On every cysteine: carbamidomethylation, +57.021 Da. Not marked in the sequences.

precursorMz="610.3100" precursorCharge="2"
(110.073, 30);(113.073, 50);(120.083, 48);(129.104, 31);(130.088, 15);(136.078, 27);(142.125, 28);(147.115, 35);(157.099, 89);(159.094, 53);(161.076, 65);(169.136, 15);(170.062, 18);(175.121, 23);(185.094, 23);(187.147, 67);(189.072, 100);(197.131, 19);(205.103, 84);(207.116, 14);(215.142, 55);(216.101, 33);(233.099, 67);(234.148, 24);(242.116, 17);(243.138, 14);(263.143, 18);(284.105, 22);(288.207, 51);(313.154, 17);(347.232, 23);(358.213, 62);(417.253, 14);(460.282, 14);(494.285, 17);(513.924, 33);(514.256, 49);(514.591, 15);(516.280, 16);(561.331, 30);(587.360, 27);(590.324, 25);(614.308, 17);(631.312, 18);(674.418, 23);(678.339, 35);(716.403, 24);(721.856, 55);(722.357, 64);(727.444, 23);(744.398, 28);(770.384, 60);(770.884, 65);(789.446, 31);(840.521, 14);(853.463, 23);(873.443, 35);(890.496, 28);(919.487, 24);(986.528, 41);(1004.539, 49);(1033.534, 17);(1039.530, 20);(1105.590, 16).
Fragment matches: 147.115 -> y1 +K, 358.213 -> y3 +PN, 516.280 -> y5 +GT, 631.312 -> y6 +D, 744.398 -> y7 +L, 873.443 -> y8 +E, 986.528 -> y9 +I, 233.099 -> b2 +TM, 129.104 -> y1-18, 130.088 -> y1-17, 205.103 -> a2
Best match: TMIELDGTPNK selected as M+1 [probable]
Measured neutral mass: 1218.605 Da (M+1 peak)
Residues whose order the peaks leave open: T1-M2, G7-T8, P9-N10
Apparently also in the isolation window: GMVPSGASTGEHEAVELR, charge 3, m/z 609.64; its peaks: 175.121 -> y1, 189.072 -> b2, 288.207 -> y2, 417.253 -> y3, 587.360 -> y5, 716.403 -> y6, 853.463 -> y7, 1039.530 -> y9

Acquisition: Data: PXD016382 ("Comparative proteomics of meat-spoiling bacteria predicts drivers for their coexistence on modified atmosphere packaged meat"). Experimental condition: material: bacterial cells; medium: meat simulation medium; time: exponential growth phase. For digestion, trypsin was used. MS2 spectra: HCD, acquired on Q Exactive HF-X.